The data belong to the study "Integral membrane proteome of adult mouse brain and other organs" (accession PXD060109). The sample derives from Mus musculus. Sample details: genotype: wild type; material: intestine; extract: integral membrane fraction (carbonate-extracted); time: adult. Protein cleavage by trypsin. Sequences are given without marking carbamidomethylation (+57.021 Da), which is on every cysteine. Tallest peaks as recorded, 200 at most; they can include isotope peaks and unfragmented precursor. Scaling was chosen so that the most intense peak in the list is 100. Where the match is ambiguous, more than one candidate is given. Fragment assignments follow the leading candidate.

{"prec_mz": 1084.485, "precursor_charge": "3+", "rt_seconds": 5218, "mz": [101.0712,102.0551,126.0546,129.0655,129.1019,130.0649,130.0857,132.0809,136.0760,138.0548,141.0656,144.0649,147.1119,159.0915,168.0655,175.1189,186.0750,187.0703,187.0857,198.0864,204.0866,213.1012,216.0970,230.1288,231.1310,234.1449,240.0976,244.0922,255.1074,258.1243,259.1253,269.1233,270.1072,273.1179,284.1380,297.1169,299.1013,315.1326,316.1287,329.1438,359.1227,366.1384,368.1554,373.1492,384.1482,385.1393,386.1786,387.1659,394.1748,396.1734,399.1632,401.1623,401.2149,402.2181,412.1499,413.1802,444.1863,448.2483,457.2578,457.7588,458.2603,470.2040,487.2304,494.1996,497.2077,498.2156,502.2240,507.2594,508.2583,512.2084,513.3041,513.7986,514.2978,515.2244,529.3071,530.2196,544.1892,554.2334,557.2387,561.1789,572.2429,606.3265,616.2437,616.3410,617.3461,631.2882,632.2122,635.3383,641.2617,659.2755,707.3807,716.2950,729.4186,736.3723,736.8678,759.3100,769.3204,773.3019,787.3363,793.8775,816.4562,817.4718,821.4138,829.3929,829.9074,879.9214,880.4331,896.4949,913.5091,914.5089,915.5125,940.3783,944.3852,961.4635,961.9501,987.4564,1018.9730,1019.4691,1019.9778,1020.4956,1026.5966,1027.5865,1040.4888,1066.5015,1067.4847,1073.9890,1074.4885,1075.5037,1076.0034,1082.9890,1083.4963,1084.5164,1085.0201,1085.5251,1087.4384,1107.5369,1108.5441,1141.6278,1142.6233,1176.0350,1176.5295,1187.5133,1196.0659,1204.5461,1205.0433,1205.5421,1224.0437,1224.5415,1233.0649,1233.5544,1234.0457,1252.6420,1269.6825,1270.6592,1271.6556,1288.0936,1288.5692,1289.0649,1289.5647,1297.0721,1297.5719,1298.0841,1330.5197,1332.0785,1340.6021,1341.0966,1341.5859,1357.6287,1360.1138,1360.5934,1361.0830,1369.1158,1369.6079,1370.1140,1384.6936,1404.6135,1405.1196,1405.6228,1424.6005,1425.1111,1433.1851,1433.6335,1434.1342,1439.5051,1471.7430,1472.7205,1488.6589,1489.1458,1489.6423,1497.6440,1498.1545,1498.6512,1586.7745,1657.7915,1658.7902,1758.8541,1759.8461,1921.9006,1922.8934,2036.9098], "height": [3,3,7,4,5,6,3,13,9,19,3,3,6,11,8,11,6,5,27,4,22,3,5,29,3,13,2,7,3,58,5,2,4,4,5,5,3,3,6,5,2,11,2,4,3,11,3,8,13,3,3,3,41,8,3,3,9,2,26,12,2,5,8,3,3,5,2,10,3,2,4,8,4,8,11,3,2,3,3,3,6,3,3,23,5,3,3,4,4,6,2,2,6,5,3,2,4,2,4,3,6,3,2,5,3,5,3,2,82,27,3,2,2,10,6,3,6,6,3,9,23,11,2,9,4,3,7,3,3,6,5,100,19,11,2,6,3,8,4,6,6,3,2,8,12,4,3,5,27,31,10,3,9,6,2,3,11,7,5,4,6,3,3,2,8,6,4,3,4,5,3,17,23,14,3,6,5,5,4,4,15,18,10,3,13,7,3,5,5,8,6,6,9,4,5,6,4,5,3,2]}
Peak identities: 913.5091 y8; 258.1243 b2; 401.2149 y3; 230.1288 a2; 914.5089 y8 isotope; 1233.0649 y23++; 457.2578 y8++; 1026.5966 y9; 616.3410 y5; 1369.6079 y26++ isotope; 1369.1158 y26++; 1370.1140 y26++ 2nd isotope; 1471.7430 y13; 1205.0433 y22++ isotope; 457.7588 y8++ isotope; 159.0915 immonium W; 1288.5692 y24-NH3++; 529.3071 y4; 175.1189 y1; 961.4635 y17++; 136.0760 immonium Y; 444.1863 b4; 1269.6825 y11; 1586.7745 y14; 513.7986 y9++; 1204.5461 y22++; 515.2244 b5; 487.2304 a5; 1141.6278 y10; 387.1659 b3; 402.2181 y3 isotope; 1497.6440 y29++; 1340.6021 y25++; 1289.0649 y24-NH3++ isotope; 1074.4885 y19-NH3++; 244.0922 internal QD; 729.4186 y6; 1498.1545 y29++ isotope; 1176.0350 y21++; 816.4562 y7; 1176.5295 y21++ isotope; 1341.0966 y25++ isotope; 1297.5719 y24++ isotope; 572.2429 b6; 1018.9730 y18++; 316.1287 internal WE; 659.2755 b7; 1019.4691 y18++ isotope; 1498.6512 y29++ 2nd isotope; 1404.6135 y27++; 1758.8541 y16; 259.1253 b2 isotope; 1224.5415 y23-NH3++; 1405.1196 y27++ isotope; 187.0703 internal EG; 1360.5934 y26-NH3++; 1921.9006 y17; 736.3723 y13++; 829.3929 y15++; 1405.6228 y27++ 2nd isotope; 879.9214 y16++; 617.3461 y5 isotope; 1658.7902 y15 isotope; 216.0970 internal SQ; 1289.5647 y24-NH3++ 2nd isotope; 373.1492 internal WEG; 514.2978 y9++ isotope; 1424.6005 y28-NH3++; 635.3383 y11++; 1425.1111 y28-NH3++ isotope; 1142.6233 y10 isotope; 641.2617 b7-H2O; 513.3041 internal PSLSK; 769.3204 b8-H2O; 1205.5421 y22++ 2nd isotope; 273.1179 internal GSQ; 1657.7915 y15; 198.0864 internal SQ-H2O; 1759.8461 y16 isotope; 787.3363 b8; 1297.0721 y24++; 1360.1138 y26-H2O++; 129.0655 internal GA; 736.8678 y13++ isotope; 1252.6420 y11-NH3; 497.2077 b5-H2O; 1488.6589 y29-H2O++; 1922.8934 y17 isotope; 102.0551 immonium E; 101.0712 immonium Q; 1384.6936 y12; 554.2334 b6-H2O; 793.8775 y14++; 915.5125 y8 2nd isotope; 255.1074 internal GSQ-H2O; 1330.5197 b14; 1019.9778 y18++ 2nd isotope; 1288.0936 y24-H2O++; 1224.0437 y23-H2O++; 1298.0841 y24++ 2nd isotope; 231.1310 a2 isotope; 1073.9890 y19-H2O++; 2036.9098 y18; 458.2603 y8++ 2nd isotope; 940.3783 b11-H2O; 448.2483 y8-H2O++; 896.4949 y8-NH3; 1087.4384 b12; 1332.0785 y25-NH3++
ID: AWEGAGSQGGGEQDYTADSDQDLPSLSKPER (confident)
Intensity explained: 59%
Cleavages seen: 27 of 30
Precursor neutral mass: 3250.433 Da